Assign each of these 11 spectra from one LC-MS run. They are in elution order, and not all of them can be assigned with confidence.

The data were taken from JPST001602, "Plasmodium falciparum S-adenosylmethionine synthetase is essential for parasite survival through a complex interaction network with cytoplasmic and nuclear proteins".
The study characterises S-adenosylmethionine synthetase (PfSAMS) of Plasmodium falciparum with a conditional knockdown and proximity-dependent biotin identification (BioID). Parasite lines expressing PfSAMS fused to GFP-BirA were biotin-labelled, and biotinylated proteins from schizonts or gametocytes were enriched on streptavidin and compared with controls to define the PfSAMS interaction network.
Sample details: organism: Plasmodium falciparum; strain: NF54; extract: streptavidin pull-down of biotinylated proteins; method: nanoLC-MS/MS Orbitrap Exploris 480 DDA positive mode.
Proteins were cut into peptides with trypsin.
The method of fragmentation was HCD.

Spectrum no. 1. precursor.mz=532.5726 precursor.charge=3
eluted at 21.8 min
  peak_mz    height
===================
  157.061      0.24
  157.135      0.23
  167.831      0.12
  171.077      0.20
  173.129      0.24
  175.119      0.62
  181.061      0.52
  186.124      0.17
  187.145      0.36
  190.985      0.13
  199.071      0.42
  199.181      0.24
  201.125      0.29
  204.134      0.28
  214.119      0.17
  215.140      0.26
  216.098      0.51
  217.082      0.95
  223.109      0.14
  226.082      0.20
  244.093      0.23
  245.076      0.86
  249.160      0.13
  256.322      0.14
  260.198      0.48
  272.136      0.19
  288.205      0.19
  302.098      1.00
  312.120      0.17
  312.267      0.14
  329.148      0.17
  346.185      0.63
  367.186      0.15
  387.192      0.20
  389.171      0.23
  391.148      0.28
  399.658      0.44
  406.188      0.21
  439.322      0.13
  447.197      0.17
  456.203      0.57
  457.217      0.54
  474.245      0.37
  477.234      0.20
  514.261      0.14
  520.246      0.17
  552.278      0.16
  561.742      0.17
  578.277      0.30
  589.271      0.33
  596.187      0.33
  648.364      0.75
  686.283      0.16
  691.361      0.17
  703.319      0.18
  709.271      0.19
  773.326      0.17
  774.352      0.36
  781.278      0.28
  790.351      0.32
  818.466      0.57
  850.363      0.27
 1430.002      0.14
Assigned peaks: no assignments
Top candidate: not identified

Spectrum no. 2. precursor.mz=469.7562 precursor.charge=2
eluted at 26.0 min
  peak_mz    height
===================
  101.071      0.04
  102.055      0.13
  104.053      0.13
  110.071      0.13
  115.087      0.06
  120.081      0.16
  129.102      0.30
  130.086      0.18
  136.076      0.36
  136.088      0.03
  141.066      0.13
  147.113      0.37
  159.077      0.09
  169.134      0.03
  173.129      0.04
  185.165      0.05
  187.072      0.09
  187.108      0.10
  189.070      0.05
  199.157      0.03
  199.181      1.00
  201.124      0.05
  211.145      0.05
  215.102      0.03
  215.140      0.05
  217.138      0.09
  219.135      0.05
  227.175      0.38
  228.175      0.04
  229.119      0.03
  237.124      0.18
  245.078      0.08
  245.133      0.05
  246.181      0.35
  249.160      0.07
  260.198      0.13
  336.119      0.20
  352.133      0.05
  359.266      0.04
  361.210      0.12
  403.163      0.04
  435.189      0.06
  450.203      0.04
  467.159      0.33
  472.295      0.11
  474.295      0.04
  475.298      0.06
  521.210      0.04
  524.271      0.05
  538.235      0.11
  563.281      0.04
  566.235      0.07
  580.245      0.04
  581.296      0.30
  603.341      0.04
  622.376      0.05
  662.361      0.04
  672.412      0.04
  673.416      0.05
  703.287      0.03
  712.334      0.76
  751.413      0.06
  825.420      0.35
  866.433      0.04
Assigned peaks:
* 147.113 = y(1)
* 246.181 = y(2)
* 361.210 = y(3)
* 524.271 = y(4)
* 581.296 = y(5)
* 712.334 = y(6)
* 825.420 = y(7)
* 227.175 = b(2)
* 129.102 = y(1)-H2O
* 130.086 = y(1)-NH3
* 563.281 = y(5)-H2O
* 199.181 = a(2)
* 187.108 = internal DV-CO
* 189.070 = internal MG
* 215.102 = internal DV
* 217.138 = internal LM-CO
* 245.133 = internal LM
* 336.119 = internal GYD
* 352.133 = internal MGY
* 435.189 = internal GYDV
* 467.159 = internal MGYD
* 104.053 = Imm-M
* 136.076 = Imm-Y
Top candidate: ILMGYDVK (confidence 90%)
Modifications: none

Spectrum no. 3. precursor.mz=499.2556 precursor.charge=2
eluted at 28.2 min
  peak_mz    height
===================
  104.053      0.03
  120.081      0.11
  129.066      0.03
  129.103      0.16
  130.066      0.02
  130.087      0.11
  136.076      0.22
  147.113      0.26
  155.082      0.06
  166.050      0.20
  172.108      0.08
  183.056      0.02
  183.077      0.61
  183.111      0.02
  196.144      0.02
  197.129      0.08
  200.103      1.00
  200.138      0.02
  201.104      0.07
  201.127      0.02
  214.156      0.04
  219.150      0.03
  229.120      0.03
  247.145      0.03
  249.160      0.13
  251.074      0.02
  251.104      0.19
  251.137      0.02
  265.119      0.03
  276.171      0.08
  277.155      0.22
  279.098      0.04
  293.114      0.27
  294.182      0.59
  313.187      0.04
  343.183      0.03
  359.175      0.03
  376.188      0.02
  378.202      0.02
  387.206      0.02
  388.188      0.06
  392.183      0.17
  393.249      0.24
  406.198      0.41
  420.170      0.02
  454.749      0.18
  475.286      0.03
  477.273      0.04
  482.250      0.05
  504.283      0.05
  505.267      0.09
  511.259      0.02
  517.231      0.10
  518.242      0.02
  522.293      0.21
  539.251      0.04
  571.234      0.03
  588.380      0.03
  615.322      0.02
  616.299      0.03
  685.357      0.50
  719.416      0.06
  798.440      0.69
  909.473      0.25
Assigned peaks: no assignments
Top candidate: none found
Part of the spectrum fits: AQIYEVFK/2 at m/z 499.27, with y(1) 147.113, b(2) 200.103, y(2) 294.182, b(3) 313.187, y(3) 393.249, y(4) 522.293, y(5) 685.357, y(6) 798.440

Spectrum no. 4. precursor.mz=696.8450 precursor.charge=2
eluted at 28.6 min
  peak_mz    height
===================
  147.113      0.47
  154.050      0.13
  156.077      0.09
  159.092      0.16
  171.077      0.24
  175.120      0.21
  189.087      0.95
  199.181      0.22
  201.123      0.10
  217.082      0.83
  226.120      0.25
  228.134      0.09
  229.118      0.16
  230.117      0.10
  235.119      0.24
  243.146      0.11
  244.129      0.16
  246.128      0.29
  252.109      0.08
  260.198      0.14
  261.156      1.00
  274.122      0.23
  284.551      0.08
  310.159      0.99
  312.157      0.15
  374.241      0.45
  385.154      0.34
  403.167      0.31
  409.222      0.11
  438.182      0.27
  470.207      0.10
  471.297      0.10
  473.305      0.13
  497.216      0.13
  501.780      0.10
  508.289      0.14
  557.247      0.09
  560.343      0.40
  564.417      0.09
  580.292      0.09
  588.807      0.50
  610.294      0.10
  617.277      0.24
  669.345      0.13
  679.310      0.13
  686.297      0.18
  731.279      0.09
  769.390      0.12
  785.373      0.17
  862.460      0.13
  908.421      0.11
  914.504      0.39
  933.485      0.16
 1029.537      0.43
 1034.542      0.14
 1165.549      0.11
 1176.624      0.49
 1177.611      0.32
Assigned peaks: no assignments
Top candidate: none found

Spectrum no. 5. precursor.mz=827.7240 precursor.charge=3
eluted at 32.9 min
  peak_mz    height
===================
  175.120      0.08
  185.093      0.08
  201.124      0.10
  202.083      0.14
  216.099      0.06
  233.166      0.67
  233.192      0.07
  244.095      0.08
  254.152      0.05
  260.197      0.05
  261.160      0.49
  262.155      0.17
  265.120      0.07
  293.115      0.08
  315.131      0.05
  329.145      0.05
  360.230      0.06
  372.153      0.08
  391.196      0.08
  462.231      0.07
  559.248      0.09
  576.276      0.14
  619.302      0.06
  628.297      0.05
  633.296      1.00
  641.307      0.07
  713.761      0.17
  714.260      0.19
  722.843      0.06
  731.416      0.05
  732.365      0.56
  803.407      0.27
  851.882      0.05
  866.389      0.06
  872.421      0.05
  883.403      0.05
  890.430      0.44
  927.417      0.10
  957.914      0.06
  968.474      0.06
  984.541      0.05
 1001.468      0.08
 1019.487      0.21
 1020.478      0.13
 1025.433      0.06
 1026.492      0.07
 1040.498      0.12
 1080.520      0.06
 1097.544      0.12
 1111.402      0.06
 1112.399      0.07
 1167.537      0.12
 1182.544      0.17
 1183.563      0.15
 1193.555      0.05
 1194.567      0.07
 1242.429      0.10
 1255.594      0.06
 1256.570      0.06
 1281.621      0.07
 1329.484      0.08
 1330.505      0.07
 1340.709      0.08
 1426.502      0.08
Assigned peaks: no assignments
Top candidate: none found

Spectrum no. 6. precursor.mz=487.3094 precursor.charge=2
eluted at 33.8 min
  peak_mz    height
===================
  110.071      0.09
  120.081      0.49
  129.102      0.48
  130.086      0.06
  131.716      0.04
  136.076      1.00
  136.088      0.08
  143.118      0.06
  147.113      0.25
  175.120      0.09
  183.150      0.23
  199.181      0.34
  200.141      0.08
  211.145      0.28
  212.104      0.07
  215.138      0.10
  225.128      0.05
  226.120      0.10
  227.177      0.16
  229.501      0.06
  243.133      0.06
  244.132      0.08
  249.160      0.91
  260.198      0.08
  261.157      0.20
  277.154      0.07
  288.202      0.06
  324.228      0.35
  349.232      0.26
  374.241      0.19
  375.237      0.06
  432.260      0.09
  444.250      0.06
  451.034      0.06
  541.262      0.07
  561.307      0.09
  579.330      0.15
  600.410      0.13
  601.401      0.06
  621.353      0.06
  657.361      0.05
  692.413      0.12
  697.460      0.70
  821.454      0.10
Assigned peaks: no assignments
Top candidate: unidentified

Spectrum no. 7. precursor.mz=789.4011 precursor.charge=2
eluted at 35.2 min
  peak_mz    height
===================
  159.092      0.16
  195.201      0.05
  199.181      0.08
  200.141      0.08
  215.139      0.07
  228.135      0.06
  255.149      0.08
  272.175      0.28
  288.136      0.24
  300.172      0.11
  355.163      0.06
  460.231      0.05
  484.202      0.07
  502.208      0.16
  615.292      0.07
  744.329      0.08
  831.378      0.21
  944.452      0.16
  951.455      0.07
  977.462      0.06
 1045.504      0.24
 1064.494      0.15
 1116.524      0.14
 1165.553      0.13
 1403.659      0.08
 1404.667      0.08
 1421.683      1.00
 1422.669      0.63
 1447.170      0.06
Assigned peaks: no assignments
Top candidate: no confident match

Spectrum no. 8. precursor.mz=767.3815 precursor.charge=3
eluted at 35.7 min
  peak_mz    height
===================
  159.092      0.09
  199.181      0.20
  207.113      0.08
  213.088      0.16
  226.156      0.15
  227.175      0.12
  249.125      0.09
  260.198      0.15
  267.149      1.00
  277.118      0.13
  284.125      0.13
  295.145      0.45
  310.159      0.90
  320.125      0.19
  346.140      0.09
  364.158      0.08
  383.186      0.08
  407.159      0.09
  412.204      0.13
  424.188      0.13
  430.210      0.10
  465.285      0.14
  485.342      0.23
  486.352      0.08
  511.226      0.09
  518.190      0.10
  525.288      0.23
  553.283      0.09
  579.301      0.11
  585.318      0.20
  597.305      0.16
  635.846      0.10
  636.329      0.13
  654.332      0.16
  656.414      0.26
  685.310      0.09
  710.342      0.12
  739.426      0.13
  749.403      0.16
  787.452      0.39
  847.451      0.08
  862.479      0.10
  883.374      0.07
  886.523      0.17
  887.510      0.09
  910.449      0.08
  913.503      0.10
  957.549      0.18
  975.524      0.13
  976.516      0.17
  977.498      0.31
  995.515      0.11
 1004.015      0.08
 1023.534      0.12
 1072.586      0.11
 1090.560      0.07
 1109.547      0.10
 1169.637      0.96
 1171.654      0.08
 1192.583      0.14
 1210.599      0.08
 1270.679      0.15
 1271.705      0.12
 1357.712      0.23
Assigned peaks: no assignments
Top candidate: no peptide assigned

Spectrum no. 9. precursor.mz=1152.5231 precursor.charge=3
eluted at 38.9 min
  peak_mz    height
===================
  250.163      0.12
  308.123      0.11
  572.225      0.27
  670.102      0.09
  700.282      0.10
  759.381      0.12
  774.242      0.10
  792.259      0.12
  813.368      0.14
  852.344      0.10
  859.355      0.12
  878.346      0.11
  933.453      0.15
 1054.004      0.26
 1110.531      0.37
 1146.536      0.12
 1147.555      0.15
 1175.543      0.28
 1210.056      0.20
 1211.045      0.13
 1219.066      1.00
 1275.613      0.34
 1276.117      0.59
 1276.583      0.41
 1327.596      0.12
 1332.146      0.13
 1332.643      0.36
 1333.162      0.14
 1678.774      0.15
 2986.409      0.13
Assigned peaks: no assignments
Top candidate: no peptide assigned

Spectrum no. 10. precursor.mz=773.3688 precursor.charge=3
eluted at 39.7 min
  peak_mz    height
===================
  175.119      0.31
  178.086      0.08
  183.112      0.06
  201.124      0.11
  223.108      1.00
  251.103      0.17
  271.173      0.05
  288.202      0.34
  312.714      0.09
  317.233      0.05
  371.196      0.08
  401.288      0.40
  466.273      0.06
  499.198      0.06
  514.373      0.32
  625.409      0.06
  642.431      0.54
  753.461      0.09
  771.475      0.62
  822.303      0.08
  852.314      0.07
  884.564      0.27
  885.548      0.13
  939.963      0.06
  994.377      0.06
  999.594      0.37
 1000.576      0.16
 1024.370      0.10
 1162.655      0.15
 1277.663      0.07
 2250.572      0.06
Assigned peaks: no assignments
Top candidate: unassigned

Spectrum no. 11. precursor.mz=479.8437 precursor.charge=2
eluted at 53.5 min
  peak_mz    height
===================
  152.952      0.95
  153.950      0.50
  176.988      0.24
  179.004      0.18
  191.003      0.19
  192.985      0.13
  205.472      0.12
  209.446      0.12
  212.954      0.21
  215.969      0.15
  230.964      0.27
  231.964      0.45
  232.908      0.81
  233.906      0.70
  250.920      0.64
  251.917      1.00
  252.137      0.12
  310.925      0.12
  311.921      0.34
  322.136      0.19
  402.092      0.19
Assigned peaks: no assignments
Top candidate: unknown